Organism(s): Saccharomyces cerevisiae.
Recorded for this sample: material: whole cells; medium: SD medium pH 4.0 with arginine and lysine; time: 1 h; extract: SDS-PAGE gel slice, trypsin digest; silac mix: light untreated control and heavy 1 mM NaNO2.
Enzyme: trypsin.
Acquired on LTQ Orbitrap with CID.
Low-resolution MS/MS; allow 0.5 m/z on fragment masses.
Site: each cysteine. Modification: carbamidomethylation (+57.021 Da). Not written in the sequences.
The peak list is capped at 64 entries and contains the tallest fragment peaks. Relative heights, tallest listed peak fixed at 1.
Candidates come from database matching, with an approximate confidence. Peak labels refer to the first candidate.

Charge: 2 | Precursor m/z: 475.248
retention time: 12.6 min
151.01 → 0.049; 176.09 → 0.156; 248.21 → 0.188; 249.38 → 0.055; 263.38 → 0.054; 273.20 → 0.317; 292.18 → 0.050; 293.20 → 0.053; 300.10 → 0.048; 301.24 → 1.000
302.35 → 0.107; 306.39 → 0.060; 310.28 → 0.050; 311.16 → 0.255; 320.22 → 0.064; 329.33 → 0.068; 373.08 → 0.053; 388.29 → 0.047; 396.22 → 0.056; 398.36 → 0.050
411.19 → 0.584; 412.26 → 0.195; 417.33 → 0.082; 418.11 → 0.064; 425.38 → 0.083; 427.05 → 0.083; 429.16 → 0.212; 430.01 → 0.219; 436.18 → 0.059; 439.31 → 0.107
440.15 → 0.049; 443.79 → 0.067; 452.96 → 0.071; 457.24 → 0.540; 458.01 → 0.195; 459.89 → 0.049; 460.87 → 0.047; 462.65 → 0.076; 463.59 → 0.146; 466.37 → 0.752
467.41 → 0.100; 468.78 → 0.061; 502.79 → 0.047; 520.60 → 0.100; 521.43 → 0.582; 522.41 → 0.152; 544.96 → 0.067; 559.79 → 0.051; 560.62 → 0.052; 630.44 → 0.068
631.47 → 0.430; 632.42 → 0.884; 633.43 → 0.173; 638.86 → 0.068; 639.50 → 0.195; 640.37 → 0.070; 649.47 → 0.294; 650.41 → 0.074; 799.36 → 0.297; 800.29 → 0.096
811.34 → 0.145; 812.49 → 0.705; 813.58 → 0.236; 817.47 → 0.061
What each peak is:
| m/z | ion |
|---|---|
| 311.16 | y2 |
| 521.43 | y4 |
| 649.47 | y5 |
| 812.49 | y6 |
| 301.24 | b2 |
| 429.16 | b3 |
| 639.50 | b5 |
| 799.36 | b6 |
| 293.20 | y2-H2O |
| 411.19 | b3-H2O |
| 273.20 | a2 |
| 466.37 | p-H2O^2 |
| 522.41 | y4 13C |
| 640.37 | b5 13C |
| 650.41 | y5 13C |
| 800.29 | b6 13C |
| 813.58 | y6 13C |
Peptide matches:
1. HYQPLCK[+4.0251], probability 99%
Mods: a SILAC label on K7
Explained intensity: 51%
Measured neutral mass: 948.481 Da
Stretches of unproven order: P4-L5